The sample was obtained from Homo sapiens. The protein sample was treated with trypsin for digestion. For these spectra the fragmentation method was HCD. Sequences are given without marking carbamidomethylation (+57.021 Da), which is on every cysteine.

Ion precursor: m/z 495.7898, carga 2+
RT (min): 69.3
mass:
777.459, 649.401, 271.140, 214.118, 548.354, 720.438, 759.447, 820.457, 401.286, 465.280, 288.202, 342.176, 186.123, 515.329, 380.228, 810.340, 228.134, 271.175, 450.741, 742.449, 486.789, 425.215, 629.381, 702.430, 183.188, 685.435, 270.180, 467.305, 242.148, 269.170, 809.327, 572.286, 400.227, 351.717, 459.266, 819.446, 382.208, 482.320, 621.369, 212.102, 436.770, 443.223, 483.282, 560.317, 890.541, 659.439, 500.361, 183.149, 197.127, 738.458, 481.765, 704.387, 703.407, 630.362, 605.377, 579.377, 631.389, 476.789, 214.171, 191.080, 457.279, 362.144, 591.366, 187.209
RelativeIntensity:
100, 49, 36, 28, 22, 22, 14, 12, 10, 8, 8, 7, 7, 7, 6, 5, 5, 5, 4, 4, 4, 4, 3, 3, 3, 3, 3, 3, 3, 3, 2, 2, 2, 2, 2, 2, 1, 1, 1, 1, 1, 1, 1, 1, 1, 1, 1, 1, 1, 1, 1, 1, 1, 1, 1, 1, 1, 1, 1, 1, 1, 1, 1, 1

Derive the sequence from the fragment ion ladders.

In neutral form, the 2+ precursor at m/z 495.7898 has a mass of 989.565 Da.

y ions, from the C-terminus, starting at water plus a proton (19.018):
y2 288.202: +269.184 = possibly L/I + R
y3 401.286: +113.084 = L/I
y4 548.354: +147.068 = F
y5 649.401: +101.047 = T
y6 720.438: +71.037 = A
y7 777.459: +57.021 = G
y8 890.541: +113.082 = L/I
Last y -> MH+ (whole peptide): 100.03 = G with the terminal +43.01

b series, read from the N-terminus, beginning at a proton (1.007):
b2 214.118: +213.111 = possibly G + R, or N + V
b3 271.140: +57.022 = G
b4 342.176: +71.036 = A
b5 443.223: +101.047 = T

The steps fix [Carbamyl]-GLGATFL(269.184 Da), where a mass stands for residues that they leave open. Leu and Ile weigh the same, so both are written L.

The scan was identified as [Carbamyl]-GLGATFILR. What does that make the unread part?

LR weighs 269.185, for the gap of 269.184.
The peptide's calculated mass is 989.566 Da.

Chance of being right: 0.99
Assigned peaks: y2 = 288.202, y3 = 401.286, y4 = 548.354, y5 = 649.401, y6 = 720.438, y7 = 777.459, y8 = 890.541, b2 = 214.118, b3 = 271.140, b4 = 342.176, b5 = 443.223, y2-NH3 = 271.175, y5-H2O = 631.389, y6-H2O = 702.430, y6-NH3 = 703.407, y6-H2O^2+ = 351.717, y7-H2O = 759.447, y7-H2O^2+ = 380.228, y8-H2O^2+ = 436.770, b5-H2O = 425.215, b6-H2O = 572.286, a2 = 186.123, int LGA = 242.148